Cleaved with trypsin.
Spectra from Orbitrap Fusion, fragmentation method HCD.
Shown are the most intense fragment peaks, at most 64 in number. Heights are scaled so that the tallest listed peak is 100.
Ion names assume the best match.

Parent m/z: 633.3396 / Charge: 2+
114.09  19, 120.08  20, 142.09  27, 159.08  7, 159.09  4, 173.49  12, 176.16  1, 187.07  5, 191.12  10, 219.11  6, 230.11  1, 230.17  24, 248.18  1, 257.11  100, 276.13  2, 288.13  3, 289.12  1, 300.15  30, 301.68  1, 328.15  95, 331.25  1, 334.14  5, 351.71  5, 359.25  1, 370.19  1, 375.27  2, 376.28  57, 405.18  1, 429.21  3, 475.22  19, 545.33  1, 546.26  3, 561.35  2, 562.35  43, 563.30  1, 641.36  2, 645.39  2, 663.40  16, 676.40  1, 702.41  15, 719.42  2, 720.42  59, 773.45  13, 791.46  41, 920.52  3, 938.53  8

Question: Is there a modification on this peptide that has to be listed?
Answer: Yes, the peptide carries acetylation on the N-terminus and a TMT 6/10/11-plex tag on K9.

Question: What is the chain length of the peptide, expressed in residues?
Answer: 9 residues.

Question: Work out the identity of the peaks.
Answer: 114.09 a1, 120.08 imm F, 142.09 b1, 159.08 internal GT, 159.09 imm W, 187.07 internal DA, 191.12 internal AF-CO, 219.11 internal AF, 230.11 internal AGT, 230.17 whole tag, 257.11 b2, 276.13 internal FAG, 288.13 internal TW, 300.15 a3, 328.15 b3, 334.14 internal DAF, 351.71 y4-H2O(2+), 359.25 y1-NH3, 376.28 y1, 405.18 internal DAFA, 475.22 b4, 545.33 y2-NH3, 546.26 b5, 562.35 y2, 645.39 y3-H2O, 663.40 y3, 702.41 y4-H2O, 720.42 y4, 773.45 y5-H2O, 791.46 y5, 920.52 y6-H2O, 938.53 y6

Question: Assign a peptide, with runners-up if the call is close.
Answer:
- [Acetyl]-VDAFAGTWK[TMT6plex] (confidence 99%)